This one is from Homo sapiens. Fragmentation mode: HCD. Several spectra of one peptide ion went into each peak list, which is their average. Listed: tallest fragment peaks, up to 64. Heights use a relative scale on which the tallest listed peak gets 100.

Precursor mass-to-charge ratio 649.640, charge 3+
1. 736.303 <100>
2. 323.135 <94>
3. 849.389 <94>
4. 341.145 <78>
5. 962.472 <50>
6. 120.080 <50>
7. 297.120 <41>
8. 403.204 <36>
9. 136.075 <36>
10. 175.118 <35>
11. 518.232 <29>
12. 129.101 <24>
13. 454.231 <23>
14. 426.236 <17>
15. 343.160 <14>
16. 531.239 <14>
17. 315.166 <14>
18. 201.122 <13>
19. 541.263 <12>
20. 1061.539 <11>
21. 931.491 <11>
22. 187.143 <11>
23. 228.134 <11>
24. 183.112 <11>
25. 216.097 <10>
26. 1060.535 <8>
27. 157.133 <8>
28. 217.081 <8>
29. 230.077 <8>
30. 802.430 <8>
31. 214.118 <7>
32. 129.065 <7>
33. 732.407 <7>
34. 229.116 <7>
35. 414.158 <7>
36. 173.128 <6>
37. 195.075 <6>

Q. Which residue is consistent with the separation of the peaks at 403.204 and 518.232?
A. gap=115.028; residue=aspartate (D); residue mass=115.027

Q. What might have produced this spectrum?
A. {"QSHISDMSVILSMDNNR": "confident"}

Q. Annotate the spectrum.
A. 175.12 y1, 403.20 y3, 518.23 y4, 736.30 y6, 849.39 y7, 962.47 y8, 1061.54 y9, 216.10 b2, 173.13 int IS-CO, 183.11 int IS-H2O, 201.12 int IS, 230.08 int DN

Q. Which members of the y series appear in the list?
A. y1, y3, y4, y6, y7, y8 and y9.

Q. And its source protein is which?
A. Keratin, type II cytoskeletal 71 (KRT71, Q3SY84), residues 277 to 293.

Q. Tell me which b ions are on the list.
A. b2.

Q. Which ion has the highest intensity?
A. m/z 736.303 represents y6, namely the last 6 residues (SMDNNR), charge 1+.